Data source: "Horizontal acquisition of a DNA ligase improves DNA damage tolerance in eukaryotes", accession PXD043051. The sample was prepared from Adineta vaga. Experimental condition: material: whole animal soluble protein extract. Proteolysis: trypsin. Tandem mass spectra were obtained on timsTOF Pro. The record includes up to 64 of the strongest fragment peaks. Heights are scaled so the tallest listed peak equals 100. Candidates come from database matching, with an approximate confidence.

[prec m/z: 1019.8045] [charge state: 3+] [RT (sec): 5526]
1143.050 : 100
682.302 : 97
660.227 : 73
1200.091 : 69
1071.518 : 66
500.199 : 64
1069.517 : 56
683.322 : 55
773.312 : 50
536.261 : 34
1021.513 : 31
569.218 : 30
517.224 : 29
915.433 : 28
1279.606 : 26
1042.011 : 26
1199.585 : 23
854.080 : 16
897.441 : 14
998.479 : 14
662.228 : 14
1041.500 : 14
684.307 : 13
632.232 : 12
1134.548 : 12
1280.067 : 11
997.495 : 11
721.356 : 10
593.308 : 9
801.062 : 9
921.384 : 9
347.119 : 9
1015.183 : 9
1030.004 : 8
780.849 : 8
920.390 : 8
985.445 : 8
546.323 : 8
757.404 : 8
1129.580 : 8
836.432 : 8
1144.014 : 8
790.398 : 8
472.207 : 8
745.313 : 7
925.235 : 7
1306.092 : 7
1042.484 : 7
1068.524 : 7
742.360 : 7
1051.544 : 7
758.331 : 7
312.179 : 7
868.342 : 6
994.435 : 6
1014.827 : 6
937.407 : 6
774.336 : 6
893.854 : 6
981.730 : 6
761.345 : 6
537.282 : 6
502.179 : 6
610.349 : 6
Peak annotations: y2 312.179 | y5 610.349 | y6 757.404 | y9 1071.518 | y9(2+) 536.261 | y15(2+) 897.441 | y17(2+) 997.495 | y19(2+) 1069.517 | y20(2+) 1143.050 | y21(2+) 1199.585 | y22(2+) 1279.606 | y23(3+) 915.433 | b4 500.199 | b5 660.227 | b6 773.312 | b7 920.390 | b16(2+) 937.407 | b18(2+) 1042.484 | y5-NH3 593.308 | y20-NH3(2+) 1134.548 | b17-NH3(2+) 985.445 | a4 472.207 | a5 632.232 | a6 745.313 | int WC(+57.02) 347.119 | int GIWC(+57.02) 517.224
Candidate: C(+39.99)GIWC(+57.02)IFGSTVDTHQQIPGC(+57.02)FNIAHR
Confidence in the match: long shot